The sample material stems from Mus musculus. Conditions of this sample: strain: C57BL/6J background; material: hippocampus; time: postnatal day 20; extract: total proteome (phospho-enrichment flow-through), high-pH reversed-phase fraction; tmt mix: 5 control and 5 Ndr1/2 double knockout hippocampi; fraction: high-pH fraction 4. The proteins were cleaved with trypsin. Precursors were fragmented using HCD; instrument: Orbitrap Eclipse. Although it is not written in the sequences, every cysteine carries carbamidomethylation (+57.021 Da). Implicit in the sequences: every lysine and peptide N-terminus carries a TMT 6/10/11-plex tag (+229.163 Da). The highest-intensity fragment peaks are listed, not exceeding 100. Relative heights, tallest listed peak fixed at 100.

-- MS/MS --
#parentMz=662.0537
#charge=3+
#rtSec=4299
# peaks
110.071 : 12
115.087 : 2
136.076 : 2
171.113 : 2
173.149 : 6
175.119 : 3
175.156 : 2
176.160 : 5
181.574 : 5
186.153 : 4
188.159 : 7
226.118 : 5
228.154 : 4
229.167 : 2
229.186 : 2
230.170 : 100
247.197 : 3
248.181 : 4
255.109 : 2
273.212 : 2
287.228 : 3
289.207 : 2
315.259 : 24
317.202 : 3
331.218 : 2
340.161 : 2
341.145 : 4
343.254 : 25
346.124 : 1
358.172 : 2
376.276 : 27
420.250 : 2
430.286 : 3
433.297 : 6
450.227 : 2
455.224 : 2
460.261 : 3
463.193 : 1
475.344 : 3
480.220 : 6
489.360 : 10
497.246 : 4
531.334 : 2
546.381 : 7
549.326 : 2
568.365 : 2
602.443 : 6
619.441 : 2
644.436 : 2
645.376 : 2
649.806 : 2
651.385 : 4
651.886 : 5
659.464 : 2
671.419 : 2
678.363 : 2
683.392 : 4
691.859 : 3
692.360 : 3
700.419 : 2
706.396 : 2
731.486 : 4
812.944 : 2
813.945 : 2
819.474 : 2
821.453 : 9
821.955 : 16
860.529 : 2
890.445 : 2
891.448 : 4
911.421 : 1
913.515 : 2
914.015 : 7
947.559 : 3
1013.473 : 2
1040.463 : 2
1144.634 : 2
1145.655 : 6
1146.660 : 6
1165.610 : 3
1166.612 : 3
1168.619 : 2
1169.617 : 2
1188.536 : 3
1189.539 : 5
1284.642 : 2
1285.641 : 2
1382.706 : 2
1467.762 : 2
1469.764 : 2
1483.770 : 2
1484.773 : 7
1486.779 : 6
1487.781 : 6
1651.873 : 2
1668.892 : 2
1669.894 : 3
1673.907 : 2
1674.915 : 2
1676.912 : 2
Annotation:
230.170: cleaved tag
376.276: y1
343.254: b1
315.259: a1
821.955: y12²⁺ M+1
489.360: y2
821.453: y12²⁺
602.443: y3
1146.660: y8 M+1
1145.655: y8
651.886: y9²⁺ M+1
651.385: y9²⁺
683.392: b4
497.246: int. PQDR
341.145: int. PQD
731.486: y4
460.261: b6-NH3²⁺
692.360: b10²⁺ M+1
691.859: b10²⁺
947.559: y6
420.250: b5²⁺
568.365: b3
812.944: y12-NH3²⁺
860.529: y5
1382.706: b10
346.124: int. SEE
Proposed peptides:
#1 IPQDRPTSEELLK, probability 99%
Modified residues: only the fixed ones
Calculated monoisotopic mass: 1983.1406 Da
Precursor error: -0.7 ppm
From protein: Serine/threonine-protein kinase TAO1 (Taok1, Q5F2E8)
Position in protein: 265-277
Precursor neutral mass: 1983.139 Da